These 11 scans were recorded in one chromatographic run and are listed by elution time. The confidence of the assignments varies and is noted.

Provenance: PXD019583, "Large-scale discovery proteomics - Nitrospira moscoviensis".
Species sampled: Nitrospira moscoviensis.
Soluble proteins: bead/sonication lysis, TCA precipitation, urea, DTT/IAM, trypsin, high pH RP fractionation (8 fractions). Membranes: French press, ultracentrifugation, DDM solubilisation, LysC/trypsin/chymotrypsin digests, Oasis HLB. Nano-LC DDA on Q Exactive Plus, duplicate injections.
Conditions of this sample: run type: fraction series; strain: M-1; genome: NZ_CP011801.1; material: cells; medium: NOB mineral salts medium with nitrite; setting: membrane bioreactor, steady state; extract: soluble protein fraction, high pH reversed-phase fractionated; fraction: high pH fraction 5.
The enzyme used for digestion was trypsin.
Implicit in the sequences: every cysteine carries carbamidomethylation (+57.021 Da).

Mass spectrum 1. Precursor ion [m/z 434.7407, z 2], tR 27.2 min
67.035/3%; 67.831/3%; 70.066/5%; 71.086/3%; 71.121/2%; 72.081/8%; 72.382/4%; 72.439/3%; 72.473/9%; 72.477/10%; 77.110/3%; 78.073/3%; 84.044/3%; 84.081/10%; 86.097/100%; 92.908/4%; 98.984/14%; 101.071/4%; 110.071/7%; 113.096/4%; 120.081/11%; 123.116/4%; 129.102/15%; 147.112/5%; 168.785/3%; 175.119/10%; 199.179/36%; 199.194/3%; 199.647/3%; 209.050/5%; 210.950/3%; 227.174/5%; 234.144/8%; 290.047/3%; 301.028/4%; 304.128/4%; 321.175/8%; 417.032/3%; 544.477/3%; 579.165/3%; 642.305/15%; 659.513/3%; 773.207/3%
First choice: LLSSFSSK (0.95)
PTMs: none
Bonds covered: 4 of 7
Neutral mass: 867.467 Da
Order not shown by the fragments: S3-F5
Ions assigned:
86.097  imm L/I
199.179  a2
642.305  y6
129.102  y1-H2O
120.081  imm F
84.081  imm K-NH3
234.144  y2
321.175  y3
147.112  y1
227.174  b2

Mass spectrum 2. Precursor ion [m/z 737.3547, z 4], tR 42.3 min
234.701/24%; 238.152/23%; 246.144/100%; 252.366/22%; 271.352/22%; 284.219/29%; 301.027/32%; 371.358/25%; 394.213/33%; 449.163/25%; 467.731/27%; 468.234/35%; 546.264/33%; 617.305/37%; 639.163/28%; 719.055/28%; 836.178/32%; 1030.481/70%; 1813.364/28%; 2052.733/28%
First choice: SAHHLALGM(ox)VTPQESAAQAPTGSAAGGAADR (0.60)
Neutral mass: 2945.390 Da
Ions assigned:
1030.481  y12
617.305  b6
546.264  y6
394.213  b8++
467.731  b9++

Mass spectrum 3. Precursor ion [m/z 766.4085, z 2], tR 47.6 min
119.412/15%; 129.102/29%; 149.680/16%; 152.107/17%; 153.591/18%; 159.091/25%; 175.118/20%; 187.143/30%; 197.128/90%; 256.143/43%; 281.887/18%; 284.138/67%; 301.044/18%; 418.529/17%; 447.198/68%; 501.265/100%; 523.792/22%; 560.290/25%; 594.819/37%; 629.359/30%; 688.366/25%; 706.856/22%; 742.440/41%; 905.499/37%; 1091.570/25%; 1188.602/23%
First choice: LTEPWYIKPQEK (0.99)
PTMs: none
Bonds covered: 6 of 11
Neutral mass: 1530.802 Da
Order not shown by the fragments: L1-E3, P9-K12
Ions assigned:
501.265  y4
197.128  b2-H2O
447.198  internal PWY
284.138  internal PW
256.143  internal PW-CO
742.440  y6
905.499  y7
594.819  y9++
629.359  y5
187.143  a2
129.102  y1-H2O
1091.570  y8
159.091  imm W

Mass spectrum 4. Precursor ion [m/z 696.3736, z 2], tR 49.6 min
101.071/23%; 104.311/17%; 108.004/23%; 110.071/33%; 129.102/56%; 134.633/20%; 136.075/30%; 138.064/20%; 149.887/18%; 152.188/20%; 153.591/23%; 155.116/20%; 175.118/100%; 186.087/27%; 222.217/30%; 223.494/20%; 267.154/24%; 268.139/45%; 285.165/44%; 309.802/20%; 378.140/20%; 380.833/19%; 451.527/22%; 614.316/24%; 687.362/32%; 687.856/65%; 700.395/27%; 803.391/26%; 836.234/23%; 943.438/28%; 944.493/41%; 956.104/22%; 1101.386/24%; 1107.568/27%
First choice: QRYPFPLVSER (0.90)
PTMs: none
Bonds covered: 3 of 10
Neutral mass: 1390.733 Da
Order not shown by the fragments: Q1-R2, Y3-F5, P6-E10
Ions assigned:
175.118  y1
687.856  precursor-NH3++
268.139  b2-NH3
285.165  b2
687.362  precursor-H2O++
136.075  imm Y
1107.568  y9
700.395  y6
267.154  b2-H2O
101.071  a1

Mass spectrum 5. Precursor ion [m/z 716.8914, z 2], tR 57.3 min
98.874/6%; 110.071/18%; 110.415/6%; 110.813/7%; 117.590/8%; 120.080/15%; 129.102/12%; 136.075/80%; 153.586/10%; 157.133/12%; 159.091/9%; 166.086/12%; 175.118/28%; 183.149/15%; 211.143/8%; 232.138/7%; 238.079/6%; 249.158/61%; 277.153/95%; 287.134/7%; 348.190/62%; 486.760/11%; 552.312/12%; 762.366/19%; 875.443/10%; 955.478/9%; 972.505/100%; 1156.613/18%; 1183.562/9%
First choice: YIALPLGTTQAER (0.99)
PTMs: none
Bonds covered: 6 of 12
Neutral mass: 1431.768 Da
Order not shown by the fragments: Y1-I2, G7-E12
Ions assigned:
972.505  y9
277.153  b2
136.075  imm Y
348.190  b3
249.158  a2
175.118  y1
762.366  y7
1156.613  y11
183.149  internal LP-CO
486.760  y9++
875.443  y8
955.478  y9-NH3
211.143  internal LP
287.134  y2-NH3

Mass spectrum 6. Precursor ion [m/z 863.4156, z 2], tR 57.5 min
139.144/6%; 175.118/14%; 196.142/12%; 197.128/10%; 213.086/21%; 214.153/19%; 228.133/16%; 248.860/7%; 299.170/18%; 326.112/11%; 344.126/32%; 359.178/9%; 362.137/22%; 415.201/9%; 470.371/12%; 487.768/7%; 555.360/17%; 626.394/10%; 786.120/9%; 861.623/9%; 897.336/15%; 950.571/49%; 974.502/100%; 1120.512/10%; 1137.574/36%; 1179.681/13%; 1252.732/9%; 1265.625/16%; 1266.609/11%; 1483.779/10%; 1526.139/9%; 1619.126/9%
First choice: ETMVQYPSGQVMTVR (0.90)
PTMs: none
Bonds covered: 5 of 14
Neutral mass: 1724.817 Da
Order not shown by the fragments: E1-M3, P7-V14
Ions assigned:
974.502  y9
1137.574  y10
344.126  b3-H2O
362.137  b3
213.086  b2-H2O
228.133  internal VQ
1265.625  y11
175.118  y1

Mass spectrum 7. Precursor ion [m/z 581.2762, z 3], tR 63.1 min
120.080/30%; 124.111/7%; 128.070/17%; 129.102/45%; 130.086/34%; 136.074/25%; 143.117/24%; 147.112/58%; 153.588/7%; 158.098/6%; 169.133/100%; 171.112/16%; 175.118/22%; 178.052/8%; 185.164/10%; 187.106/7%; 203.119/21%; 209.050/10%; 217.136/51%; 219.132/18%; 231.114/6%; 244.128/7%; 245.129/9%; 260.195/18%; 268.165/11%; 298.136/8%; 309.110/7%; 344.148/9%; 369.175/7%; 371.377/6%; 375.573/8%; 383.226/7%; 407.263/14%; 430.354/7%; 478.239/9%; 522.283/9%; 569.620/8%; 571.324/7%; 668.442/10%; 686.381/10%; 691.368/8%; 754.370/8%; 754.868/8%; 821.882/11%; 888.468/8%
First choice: VAGDRMDEAIM(ox)NYIK (0.65) / VAGDRM(ox)DEAIMNYIK (0.25)
Neutral mass: 1740.807 Da
Ions assigned, taking the likeliest candidate:
147.112  y1
129.102  y1-H2O
130.086  y1-NH3
136.074  imm Y
143.117  a2
260.195  y2
171.112  b2
821.882  y14++

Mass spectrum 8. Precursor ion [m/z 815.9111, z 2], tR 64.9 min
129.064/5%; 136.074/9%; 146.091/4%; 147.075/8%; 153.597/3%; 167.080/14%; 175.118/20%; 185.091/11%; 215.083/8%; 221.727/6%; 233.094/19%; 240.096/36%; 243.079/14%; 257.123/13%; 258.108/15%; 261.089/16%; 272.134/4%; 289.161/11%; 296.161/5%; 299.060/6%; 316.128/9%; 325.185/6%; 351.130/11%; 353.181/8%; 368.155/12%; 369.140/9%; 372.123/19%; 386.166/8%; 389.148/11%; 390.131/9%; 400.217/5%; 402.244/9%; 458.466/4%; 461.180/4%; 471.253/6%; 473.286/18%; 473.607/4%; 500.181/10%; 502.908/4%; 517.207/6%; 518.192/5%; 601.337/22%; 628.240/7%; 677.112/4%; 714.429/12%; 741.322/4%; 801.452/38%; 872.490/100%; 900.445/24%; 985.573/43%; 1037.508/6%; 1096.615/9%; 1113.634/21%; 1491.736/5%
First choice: EMEQQIASLQALNR (0.99)
PTMs: none
Bonds covered: 12 of 13
Neutral mass: 1629.808 Da
Order not shown by the fragments: E1-M2
Ions assigned:
872.490  y8
985.573  y9
801.452  y7
240.096  internal EQ-H2O
601.337  y5
1113.634  y10
175.118  y1
233.094  a2
372.123  b3-H2O
473.286  y4
261.089  b2
258.108  internal EQ
243.079  b2-H2O
257.123  internal QQ
714.429  y6
368.155  internal EQQ-H2O
389.148  internal MEQ
289.161  y2
500.181  b4-H2O
1096.615  y10-NH3
390.131  b3
402.244  y3
386.166  internal EQQ
628.240  b5-H2O
517.207  internal MEQQ
400.217  internal QIAS
518.192  b4
741.322  b6-H2O
272.134  y2-NH3

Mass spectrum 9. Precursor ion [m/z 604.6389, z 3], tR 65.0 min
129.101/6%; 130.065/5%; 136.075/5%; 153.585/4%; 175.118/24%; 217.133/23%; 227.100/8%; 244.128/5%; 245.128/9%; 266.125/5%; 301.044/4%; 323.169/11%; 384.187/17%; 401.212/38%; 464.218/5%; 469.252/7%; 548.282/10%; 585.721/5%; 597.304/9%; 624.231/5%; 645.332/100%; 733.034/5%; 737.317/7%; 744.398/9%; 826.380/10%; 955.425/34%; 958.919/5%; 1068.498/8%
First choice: FAIHQDNELVPFPER (0.99)
PTMs: none
Bonds covered: 9 of 14
Neutral mass: 1810.895 Da
Order not shown by the fragments: F1-H4, D6-N7, P13-E14
Ions assigned:
645.332  y5
401.212  y3
955.425  b8
175.118  y1
217.133  internal PF-CO
384.187  y3-NH3
323.169  y5++
826.380  b7
548.282  y4
245.128  internal PF
597.304  b5
744.398  y6
227.100  internal PE
1068.498  b9
469.252  b4
266.125  internal HQ

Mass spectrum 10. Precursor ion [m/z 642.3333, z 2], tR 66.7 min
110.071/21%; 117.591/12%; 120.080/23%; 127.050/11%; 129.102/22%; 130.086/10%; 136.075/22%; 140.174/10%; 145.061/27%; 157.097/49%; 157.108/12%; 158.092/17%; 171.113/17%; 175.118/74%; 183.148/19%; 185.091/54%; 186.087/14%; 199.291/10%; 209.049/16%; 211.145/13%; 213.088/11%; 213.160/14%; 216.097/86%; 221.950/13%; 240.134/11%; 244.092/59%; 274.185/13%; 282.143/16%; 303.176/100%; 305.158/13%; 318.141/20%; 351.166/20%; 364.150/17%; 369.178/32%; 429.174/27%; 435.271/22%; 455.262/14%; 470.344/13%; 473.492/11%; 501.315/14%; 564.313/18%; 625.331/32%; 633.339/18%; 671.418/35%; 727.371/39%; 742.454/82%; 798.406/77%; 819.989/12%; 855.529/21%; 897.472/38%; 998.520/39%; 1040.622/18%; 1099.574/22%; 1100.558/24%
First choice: SPTTVAYEIFR (0.99)
PTMs: none
Bonds covered: 8 of 10
Neutral mass: 1282.652 Da
Order not shown by the fragments: S1-P2, I9-F10
Ions assigned:
798.406  y6
175.118  y1
185.091  b2
157.097  a2
998.520  y8
727.371  y5
897.472  y7
369.178  b4-H2O
120.080  imm F
435.271  y3
136.075  imm Y
1099.574  y9
633.339  precursor-H2O++
564.313  y4
364.150  internal AYE
158.092  y1-NH3
305.158  y2-NH3
157.108  y1-H2O

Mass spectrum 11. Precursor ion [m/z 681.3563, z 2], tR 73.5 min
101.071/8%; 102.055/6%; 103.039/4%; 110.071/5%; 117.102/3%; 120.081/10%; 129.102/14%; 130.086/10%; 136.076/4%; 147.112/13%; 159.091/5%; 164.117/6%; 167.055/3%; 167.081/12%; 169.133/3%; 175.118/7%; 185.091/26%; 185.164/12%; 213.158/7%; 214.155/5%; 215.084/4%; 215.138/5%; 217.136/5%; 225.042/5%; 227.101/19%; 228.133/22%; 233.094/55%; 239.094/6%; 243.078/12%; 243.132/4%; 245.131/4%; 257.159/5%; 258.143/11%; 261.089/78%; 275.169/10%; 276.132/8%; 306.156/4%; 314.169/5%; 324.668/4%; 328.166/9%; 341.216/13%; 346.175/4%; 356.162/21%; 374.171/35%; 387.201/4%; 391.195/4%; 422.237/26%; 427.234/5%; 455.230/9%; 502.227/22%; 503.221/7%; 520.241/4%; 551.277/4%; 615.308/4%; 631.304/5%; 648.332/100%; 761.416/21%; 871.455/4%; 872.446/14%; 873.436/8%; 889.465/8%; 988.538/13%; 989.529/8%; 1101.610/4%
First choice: EMIVQIPEFQK (0.99)
PTMs: none
Bonds covered: 9 of 10
Neutral mass: 1360.698 Da
Order not shown by the fragments: E1-M2
Ions assigned:
648.332  y5
261.089  b2
233.094  a2
374.171  b3
422.237  y3
228.133  internal VQ
502.227  internal PEFQ
356.162  b3-H2O
761.416  y6
227.101  internal PE
129.102  y1-H2O
872.446  y7-NH3
341.216  internal IVQ
147.112  y1
988.538  y8
185.164  internal IV-CO
243.078  b2-H2O
258.143  y2-NH3
275.169  y2
120.081  imm F
130.086  y1-NH3
455.230  b4-H2O
101.071  imm Q
276.132  internal FQ
889.465  y7
213.158  internal IV
102.055  a1
217.136  internal MI-CO
257.159  y2-H2O
631.304  y5-NH3
551.277  y4
324.668  y5++
871.455  y7-H2O
346.175  a3
1101.610  y9
245.131  internal MI